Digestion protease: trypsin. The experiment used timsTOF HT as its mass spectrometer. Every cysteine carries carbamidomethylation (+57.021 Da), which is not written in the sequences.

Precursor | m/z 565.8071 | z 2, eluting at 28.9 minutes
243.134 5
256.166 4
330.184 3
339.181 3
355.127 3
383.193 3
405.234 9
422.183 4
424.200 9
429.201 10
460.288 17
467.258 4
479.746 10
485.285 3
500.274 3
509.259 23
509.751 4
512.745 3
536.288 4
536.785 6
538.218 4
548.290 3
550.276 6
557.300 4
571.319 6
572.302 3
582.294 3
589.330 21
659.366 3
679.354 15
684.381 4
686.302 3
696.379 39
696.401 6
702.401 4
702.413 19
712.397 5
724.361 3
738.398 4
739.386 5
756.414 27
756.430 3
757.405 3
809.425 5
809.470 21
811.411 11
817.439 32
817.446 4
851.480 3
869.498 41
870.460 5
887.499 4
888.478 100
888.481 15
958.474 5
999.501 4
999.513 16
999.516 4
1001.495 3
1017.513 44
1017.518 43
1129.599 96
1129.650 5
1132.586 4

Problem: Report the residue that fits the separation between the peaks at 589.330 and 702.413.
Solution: The spacing comes out at 113.083. That corresponds to leucine or isoleucine (L/I), residue mass 113.084.

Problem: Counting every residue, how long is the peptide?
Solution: It contains 10 residues.

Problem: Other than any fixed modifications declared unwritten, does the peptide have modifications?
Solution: No, none.

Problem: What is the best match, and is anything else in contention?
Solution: IEADIEGQKK
Estimated probability: 0.99

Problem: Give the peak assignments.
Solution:
460.288: y4
589.330: y5
702.413: y6
817.439: y7
888.478: y8
1017.518: y9
509.259: y9(2+)
243.134: b2
429.201: b4
571.319: y5-H2O
572.302: y5-NH3
870.460: y8-H2O
999.513: y9-H2O

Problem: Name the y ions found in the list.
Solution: y4, y5, y6, y7, y8 and y9.

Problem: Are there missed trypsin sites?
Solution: Yes, 1; the enzyme did not cut after K9.

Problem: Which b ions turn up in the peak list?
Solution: b2 and b4.

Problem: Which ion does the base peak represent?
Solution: That's y8 at m/z 888.478, in other words the last 8 residues (ADIEGQKK), charge 1+.